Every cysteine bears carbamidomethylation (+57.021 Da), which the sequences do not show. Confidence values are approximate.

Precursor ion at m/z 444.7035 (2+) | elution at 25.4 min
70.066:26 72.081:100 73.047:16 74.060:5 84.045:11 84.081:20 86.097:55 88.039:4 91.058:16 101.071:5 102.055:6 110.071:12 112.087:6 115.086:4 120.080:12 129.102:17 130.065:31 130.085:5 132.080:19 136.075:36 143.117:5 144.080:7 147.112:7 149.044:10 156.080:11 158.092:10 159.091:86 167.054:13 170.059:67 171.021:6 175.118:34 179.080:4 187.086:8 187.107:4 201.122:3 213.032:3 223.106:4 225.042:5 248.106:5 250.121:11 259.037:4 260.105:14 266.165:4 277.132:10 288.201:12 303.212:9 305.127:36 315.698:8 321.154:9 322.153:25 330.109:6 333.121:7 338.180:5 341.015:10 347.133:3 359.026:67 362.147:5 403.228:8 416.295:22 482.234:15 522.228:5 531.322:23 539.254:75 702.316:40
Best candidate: WYGGSYR
How sure: firm
Mods: none | Molecular formula: C42H53N11O11 | Calculated monoisotopic mass: 887.3926 Da | Mass error: -0.2 ppm | Intensity explained: 30% | Bond coverage: 5 of 6 | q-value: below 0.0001
What each peak is: 159.091 immonium W, 539.254 y5, 702.316 y6, 136.075 immonium Y, 175.118 y1, 322.153 a2, 482.234 y4, 158.092 y1-NH3, 321.154 y2-NH3, 112.087 immonium R-NH3, 522.228 y5-NH3, 338.180 y2

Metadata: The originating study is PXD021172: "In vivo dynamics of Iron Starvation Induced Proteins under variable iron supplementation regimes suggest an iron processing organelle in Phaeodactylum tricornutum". The sample was taken from Phaeodactylum tricornutum. The sample: material: cells. Digestion: trypsin. Tandem mass spectra were obtained on Q Exactive Plus.